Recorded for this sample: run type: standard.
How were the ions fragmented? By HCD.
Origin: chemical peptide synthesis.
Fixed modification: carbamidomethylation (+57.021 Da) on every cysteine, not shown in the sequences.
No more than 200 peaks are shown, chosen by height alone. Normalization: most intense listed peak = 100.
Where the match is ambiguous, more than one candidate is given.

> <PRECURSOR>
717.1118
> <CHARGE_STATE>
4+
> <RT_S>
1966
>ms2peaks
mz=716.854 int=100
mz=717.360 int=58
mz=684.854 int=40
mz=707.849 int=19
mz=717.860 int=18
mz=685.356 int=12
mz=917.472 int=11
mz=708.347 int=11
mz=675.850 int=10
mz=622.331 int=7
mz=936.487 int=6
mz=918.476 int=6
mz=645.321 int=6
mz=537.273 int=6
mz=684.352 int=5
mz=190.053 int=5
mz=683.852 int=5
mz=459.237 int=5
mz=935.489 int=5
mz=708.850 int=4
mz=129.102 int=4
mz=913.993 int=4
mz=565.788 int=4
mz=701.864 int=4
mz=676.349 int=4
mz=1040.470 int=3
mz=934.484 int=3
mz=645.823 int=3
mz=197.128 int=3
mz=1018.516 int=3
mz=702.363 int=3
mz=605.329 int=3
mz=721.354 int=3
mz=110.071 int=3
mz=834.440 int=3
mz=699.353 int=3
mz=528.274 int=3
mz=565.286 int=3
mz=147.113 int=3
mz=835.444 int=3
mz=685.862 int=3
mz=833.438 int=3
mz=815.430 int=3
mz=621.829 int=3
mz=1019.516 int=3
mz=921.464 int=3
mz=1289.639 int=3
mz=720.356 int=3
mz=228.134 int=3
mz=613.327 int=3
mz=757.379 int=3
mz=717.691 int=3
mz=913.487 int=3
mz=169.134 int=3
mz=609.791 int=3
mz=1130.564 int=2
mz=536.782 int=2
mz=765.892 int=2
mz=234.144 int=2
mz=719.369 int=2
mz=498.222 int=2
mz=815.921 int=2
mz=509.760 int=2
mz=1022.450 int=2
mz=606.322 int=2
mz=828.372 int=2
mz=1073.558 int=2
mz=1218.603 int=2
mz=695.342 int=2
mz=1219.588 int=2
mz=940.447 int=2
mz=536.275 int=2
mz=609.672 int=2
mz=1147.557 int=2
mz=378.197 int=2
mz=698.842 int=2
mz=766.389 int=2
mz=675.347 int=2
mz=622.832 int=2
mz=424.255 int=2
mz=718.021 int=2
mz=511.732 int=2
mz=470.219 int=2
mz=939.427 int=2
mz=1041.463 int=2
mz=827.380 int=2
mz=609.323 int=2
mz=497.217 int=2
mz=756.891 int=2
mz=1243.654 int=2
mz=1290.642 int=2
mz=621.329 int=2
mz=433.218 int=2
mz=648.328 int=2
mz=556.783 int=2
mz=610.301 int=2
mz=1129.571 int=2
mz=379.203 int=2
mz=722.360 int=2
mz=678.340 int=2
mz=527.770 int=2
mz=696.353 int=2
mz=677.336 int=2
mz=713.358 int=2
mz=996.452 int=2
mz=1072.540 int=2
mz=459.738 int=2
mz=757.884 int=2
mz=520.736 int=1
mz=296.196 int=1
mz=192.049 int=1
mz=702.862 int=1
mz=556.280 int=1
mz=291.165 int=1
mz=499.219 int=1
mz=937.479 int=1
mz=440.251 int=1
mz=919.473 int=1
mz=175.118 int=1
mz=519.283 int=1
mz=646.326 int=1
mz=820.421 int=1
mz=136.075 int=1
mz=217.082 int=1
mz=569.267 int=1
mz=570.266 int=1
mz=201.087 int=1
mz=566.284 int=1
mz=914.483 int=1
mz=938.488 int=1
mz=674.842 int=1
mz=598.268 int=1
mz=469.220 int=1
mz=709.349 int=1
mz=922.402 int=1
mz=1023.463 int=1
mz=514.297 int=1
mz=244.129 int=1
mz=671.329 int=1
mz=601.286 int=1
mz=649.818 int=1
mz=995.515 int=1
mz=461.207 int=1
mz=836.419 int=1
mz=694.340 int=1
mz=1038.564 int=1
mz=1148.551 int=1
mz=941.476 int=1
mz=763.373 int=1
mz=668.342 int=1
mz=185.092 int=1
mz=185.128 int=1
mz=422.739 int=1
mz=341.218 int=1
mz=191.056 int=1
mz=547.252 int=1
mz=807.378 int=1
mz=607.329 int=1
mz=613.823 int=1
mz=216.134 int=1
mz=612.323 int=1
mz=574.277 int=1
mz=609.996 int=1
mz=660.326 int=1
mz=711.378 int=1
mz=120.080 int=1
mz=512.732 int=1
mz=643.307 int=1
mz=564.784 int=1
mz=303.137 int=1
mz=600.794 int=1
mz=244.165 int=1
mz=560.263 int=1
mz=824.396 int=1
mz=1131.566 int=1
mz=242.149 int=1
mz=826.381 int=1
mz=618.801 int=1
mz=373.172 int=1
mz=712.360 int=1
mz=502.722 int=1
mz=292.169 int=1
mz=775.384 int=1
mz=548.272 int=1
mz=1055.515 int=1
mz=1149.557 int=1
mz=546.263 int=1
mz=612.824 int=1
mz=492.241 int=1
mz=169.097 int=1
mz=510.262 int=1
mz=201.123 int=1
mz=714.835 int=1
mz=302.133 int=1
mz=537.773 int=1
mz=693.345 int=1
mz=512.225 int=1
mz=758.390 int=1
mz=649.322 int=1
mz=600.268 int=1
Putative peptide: QLHSASAEDTPVVQLAAETPTAESKER [98%]
Molecular formula: C120H197N35O46; Matched intensity: 24%; Measured neutral mass: 2864.418 Da
Explained peaks: y8+ (917.472), y8+ isotope (918.476), y12++ (645.321), b5+ (537.273), y8++ (459.237), y17++ isotope (913.993), y10-H2O++ isotope (565.788), y13++ (701.864), b10+ (1040.470), y12++ isotope (645.823), y9+ (1018.516), y13++ isotope (702.363), immonium H (110.071), y10-H2O++ (565.286), y15++ (815.430), y9+ isotope (1019.516), y12+ (1289.639), y14-NH3++ (757.379), y17++ (913.487), y11++ (609.791), y14++ (765.892), y6+ (719.369), b16-NH3++ (815.921), y9++ (509.760), b10-H2O+ (1022.450), y11+ (1218.603), b7+ (695.342), y10+ (1147.557), y14++ isotope (766.389), PVVQ internal (424.255), b10-H2O++ (511.732), b9++ (470.219), b9+ (939.427), y17+++ (609.323), y14-H2O++ (756.891), y12+ isotope (1290.642), y5+ (648.328), y10-H2O+ (1129.571), b7-H2O+ (677.336), y8++ isotope (459.738), y14-NH3++ isotope (757.884), b10++ (520.736), PVV internal (296.196), y13++ 2nd isotope (702.862), y8+ 2nd isotope (919.473), y1+ (175.118), y4+ (519.283), y12++ 2nd isotope (646.326), y7+ (820.421), b11++ (569.267), b9-NH3+ (922.402), y11-NH3++ (601.286), b9-H2O++ (461.207), y10+ isotope (1148.551), b13++ (668.342), VQL internal (341.218), b8-NH3+ (807.378), y10++ (574.277), b10-NH3++ isotope (512.732), y11-H2O++ (600.794), b11-H2O++ (560.263), b8+ (824.396), b2+ (242.149), b12++ (618.801), AAET internal (373.172), y10+ 2nd isotope (1149.557), y9++ isotope (510.262), AET internal (302.133), y13-NH3++ (693.345), b10-NH3++ (512.225), y14-NH3++ 2nd isotope (758.390)